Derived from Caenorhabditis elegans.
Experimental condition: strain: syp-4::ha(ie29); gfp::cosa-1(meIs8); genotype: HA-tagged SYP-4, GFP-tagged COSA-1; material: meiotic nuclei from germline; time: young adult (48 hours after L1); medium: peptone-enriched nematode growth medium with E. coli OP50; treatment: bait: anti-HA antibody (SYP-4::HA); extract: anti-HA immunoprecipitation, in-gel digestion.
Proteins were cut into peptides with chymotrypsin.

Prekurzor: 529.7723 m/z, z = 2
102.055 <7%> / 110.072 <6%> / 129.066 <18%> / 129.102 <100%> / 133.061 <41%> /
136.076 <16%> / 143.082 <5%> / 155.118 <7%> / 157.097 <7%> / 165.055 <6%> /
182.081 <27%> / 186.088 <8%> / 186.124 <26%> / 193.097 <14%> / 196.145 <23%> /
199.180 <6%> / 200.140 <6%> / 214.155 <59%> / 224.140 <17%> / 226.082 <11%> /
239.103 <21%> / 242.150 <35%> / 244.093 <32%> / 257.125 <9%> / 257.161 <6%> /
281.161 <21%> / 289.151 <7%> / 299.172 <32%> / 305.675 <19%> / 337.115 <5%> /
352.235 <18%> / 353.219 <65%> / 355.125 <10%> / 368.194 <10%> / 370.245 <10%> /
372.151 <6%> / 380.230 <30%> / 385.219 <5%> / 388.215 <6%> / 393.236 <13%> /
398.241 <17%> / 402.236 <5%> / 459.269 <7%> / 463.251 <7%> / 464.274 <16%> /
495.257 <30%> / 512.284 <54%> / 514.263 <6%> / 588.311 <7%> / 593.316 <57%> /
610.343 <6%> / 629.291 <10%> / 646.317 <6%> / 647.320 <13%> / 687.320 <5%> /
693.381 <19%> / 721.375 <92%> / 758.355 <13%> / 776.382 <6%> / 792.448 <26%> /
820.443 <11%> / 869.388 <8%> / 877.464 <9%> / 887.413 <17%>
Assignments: y1 at 182.08, y2 at 239.10, b3 at 393.24, b4 at 464.27, b5 at 593.32, b6 at 721.38, b7 at 820.44, b8 at 877.46, a6 at 693.38, a7 at 792.45, imm(E) at 102.06, imm(H) at 110.07, imm(Y) at 136.08
Proposed peptides:
1. RHVAEQVGY (confidence 99%)
Chemical formula: C46H71N15O14
Theoretical neutral mass: 1057.5305 Da
Precursor mass error: -0.4 ppm
Explained intensity: 26%
Backbone bonds with an ion: 6 of 8
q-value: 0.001
Protein: Eukaryotic translation initiation factor 2 subunit 1 (eif-2alpha, Q9BKU3)
Location: 110-118
Precursor neutral mass: 1057.530 Da